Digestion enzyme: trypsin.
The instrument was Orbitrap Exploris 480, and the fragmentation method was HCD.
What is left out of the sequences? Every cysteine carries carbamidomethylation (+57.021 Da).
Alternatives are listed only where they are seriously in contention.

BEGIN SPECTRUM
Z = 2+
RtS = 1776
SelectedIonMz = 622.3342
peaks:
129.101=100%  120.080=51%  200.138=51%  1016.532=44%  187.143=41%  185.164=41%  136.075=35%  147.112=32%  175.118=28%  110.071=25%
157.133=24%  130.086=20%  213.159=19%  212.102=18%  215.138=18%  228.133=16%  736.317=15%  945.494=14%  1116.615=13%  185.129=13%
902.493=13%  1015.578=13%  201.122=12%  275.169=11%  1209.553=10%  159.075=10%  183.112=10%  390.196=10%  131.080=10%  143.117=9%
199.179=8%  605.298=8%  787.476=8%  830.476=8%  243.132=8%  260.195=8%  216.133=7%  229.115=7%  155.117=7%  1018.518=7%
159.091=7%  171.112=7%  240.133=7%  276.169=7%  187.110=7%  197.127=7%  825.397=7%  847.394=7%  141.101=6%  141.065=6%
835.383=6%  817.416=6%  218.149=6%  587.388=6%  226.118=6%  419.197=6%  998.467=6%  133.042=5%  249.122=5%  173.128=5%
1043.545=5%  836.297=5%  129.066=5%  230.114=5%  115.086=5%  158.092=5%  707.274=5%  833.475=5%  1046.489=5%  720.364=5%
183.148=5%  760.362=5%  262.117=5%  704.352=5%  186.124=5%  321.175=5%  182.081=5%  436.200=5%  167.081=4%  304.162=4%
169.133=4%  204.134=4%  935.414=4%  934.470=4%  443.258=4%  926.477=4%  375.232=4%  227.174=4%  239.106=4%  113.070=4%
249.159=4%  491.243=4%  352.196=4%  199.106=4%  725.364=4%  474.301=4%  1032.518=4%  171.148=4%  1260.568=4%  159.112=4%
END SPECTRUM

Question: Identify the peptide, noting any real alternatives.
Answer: {"NIADNELVLSR": 0.99}

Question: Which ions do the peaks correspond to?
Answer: y1 at 175.118 | y3 at 375.232 | y4 at 474.301 | y5 at 587.388 | y7 at 830.476 | y8 at 945.494 | y9 at 1016.532 | b2 at 228.133 | y1-17 at 158.092 | a2 at 200.138

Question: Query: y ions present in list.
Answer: y1, y3, y4, y5, y7, y8 and y9.

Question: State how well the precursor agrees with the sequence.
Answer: Referenced to the computed m/z of 622.3357, the error is -2.4 ppm.